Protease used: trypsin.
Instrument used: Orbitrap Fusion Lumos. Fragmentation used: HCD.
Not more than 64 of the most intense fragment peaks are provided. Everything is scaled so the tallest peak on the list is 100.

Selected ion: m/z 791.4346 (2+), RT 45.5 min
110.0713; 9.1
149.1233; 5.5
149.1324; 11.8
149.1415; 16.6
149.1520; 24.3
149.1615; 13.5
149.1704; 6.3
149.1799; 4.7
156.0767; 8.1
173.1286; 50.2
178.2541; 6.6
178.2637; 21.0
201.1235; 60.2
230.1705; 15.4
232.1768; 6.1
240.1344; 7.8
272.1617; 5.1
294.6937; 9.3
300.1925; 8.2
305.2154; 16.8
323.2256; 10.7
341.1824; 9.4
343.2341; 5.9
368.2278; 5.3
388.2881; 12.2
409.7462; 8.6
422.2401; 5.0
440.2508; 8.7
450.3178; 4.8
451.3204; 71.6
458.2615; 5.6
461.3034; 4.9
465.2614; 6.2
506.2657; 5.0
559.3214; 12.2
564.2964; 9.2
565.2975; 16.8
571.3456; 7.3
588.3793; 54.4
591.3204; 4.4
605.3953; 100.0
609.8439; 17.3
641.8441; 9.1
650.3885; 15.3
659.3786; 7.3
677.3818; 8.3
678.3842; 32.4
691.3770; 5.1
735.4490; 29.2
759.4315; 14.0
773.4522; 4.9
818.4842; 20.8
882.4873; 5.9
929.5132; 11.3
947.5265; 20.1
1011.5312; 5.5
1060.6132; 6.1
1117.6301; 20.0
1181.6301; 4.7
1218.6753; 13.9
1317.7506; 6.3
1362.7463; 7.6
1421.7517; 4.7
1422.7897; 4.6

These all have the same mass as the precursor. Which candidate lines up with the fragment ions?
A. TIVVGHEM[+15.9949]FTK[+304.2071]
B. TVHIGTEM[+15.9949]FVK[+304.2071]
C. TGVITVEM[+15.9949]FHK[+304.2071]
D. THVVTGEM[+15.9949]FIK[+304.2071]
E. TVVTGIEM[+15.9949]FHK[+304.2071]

Answer: E

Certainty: 99%
Marked peaks: 110.0713: imm(H), 173.1286: a2, 201.1235: b2, 272.1617: internal TGI, 300.1925: b3, 305.2154: intact tag, 440.2508: b5-H2O, 451.3204: y1, 458.2615: b5, 506.2657: y5^2+, 559.3214: y7-CH4SO^2+, 571.3456: b6, 588.3793: y2, 591.3204: y7^2+, 609.8439: y8-CH4SO^2+, 641.8441: y8^2+, 659.3786: y9-CH4SO^2+, 691.3770: y9^2+, 735.4490: y3, 759.4315: precursor-CH4SO^2+, 818.4842: y4-CH4SO, 882.4873: y4, 947.5265: y5-CH4SO, 1011.5312: y5, 1060.6132: y6-CH4SO, 1117.6301: y7-CH4SO, 1181.6301: y7, 1218.6753: y8-CH4SO, 1317.7506: y9-CH4SO